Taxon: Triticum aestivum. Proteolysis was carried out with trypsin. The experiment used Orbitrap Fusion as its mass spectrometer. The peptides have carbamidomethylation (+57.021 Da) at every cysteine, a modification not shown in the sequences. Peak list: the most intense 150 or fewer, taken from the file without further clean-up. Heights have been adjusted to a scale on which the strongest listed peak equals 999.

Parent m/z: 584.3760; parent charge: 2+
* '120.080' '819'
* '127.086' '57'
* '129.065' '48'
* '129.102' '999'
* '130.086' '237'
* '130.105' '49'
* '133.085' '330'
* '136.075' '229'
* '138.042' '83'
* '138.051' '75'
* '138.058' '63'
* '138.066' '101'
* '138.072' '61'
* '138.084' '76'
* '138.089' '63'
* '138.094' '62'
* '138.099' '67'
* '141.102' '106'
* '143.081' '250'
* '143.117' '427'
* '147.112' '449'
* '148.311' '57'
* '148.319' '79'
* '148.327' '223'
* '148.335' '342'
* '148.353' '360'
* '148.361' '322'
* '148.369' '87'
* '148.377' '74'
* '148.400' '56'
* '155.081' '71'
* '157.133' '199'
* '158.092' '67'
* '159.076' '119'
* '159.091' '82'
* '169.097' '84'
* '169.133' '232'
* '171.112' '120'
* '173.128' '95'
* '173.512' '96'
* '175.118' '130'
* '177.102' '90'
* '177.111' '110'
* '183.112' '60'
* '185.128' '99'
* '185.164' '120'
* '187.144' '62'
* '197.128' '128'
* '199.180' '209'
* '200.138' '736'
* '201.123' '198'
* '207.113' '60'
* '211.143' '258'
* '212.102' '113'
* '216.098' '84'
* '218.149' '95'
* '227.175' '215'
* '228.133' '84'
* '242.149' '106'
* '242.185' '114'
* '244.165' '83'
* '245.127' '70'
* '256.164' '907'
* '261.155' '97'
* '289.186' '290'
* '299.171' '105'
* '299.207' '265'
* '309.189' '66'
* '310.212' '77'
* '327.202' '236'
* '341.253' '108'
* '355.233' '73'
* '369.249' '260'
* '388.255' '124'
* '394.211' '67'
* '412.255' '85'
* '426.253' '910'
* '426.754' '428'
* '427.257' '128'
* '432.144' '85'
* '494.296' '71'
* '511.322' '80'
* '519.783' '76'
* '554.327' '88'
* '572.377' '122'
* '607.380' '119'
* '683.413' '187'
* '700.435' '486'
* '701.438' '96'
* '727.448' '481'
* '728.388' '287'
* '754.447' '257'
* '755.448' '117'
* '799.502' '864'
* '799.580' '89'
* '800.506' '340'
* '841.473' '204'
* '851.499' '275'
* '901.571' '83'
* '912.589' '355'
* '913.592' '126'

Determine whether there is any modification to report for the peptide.
Nope.

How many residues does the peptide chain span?
The peptide is 12 residues long.

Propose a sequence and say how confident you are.
- AALLVQALVAAK, 99%

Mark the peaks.
y1-H2O+ 129.102, y1-NH3+ 130.086, y1-H2O+ iso1 130.105, b2+ 143.081, y1+ 147.112, y2-H2O+ 200.138, y2-NH3+ 201.123, y2+ 218.149, internal VAA 242.149, b3+ 256.164, y3+ 289.186, internal VQA 299.171, a4+ 341.253, internal ALVA 355.233, b4+ 369.249, y4+ 388.255, internal LVQA 412.255, y6+ 572.377, y7-NH3+ 683.413, y7+ 700.435, y7+ iso1 701.438, y8+ 799.502, y8+ iso1 800.506, y9+ 912.589, y9+ iso1 913.592